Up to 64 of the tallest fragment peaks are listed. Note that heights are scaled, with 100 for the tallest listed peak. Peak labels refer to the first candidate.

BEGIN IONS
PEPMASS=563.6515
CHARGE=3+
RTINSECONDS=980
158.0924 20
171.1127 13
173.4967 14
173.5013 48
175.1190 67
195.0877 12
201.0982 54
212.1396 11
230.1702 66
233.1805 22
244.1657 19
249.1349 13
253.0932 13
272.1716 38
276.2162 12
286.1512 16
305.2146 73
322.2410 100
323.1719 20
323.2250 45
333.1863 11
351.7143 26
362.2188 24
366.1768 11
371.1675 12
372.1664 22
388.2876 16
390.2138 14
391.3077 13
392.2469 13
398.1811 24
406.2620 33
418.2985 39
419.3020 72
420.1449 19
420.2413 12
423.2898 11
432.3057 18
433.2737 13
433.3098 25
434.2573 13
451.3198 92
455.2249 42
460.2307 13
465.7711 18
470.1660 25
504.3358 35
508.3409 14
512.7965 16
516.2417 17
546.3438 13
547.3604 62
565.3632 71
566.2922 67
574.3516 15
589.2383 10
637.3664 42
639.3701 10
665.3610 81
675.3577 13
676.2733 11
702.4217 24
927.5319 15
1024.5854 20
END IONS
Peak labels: 451.3198 (y(1)), 508.3409 (y(2)), 565.3632 (y(3)), 702.4217 (y(4)), 351.7143 (y(4)^2), 927.5319 (y(6)), 1024.5854 (y(7)), 512.7965 (y(7)^2), 406.2620 (b(1)), 566.2922 (b(2)), 665.3610 (b(3)), 433.3098 (y(1)-H2O), 637.3664 (a(3)), 323.1719 (internal-PPQ), 460.2307 (internal-PPQH), 305.2146 (whole tag)
Proposed peptide: (+304.21)-TC(+57.02)VPPQHGGK(+304.21) - 99%
Modifications: a TMTpro tag on the N-terminus, carbamidomethylation on C2 and a TMTpro tag on K10
Chemical formula: C61[13C]14H123N17[15N]4O20S
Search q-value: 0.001
Observed mass: 1687.933 Da
Stretches of unproven order: P5-Q6

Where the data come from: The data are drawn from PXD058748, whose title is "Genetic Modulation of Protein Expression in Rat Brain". organism=Rattus norvegicus. Sample details: material: whole brain. The digesting enzyme was trypsin. Instrument: Orbitrap Fusion, HCD.